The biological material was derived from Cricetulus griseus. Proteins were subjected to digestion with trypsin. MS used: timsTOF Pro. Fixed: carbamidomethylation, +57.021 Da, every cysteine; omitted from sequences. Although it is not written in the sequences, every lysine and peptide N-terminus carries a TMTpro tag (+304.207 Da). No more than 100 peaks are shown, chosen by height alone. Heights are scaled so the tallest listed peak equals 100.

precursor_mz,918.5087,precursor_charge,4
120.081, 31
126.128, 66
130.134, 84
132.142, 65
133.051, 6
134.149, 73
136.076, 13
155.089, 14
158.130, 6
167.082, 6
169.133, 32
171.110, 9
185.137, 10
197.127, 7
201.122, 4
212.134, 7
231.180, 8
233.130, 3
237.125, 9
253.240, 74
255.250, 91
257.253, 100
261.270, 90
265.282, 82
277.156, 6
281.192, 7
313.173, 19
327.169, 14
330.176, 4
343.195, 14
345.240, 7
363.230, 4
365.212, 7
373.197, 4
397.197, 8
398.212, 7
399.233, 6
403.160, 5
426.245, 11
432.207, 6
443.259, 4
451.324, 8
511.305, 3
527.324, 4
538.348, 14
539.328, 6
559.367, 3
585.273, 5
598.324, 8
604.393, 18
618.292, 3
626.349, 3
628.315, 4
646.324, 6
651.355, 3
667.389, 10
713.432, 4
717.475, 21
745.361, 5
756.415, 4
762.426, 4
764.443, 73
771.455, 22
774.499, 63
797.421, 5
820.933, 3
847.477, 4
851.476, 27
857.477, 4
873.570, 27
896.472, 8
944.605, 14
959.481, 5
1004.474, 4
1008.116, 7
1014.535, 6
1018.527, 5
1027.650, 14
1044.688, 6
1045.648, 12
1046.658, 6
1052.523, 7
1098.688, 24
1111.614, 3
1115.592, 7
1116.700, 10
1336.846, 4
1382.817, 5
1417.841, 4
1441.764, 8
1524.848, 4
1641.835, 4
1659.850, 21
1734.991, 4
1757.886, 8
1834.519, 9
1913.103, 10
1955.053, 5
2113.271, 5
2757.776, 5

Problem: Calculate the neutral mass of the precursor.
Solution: Mass (neutral) 3670.006 Da, computed as (m/z − 1.00728) × 4.

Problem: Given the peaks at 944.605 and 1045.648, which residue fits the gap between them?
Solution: Difference 101.043, in line with threonine (T) (residue mass 101.048).

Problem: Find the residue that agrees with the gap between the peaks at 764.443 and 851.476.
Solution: Between the peaks lies a gap of 87.033, matching serine (S), for which the residue mass is 87.032.

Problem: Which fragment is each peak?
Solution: Imm-F (120.081), reporter (126.128), reporter (130.134), reporter (132.142), reporter (134.149), Imm-Y (136.076), VATA internal (343.195), y5++ (426.245), y1 (451.324), y2 (538.348), b3 (604.393), PTQVLS internal (626.349), y3 (667.389), b4 (717.475), y4 (764.443), b5 (774.499), y5 (851.476), b6 (873.570), b7 (944.605), y6 (1014.535), b8-H2O (1027.650), b8 (1045.648), b8 iso1 (1046.658), b9-H2O (1098.688), y7 (1115.592), b9 (1116.700), y12-H2O (1641.835), y12 (1659.850), b17 (1913.103)

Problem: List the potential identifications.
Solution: VTVLGVATAPTQVLSNGVPVSNFTYSPESK (0.99)

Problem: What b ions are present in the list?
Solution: b3, b4, b5, b6, b7, b8, b9 and b17.

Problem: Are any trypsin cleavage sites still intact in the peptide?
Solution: Missed cleavages: none.

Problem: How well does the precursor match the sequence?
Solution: A theoretical m/z of 918.5101 puts the error at -1.6 ppm.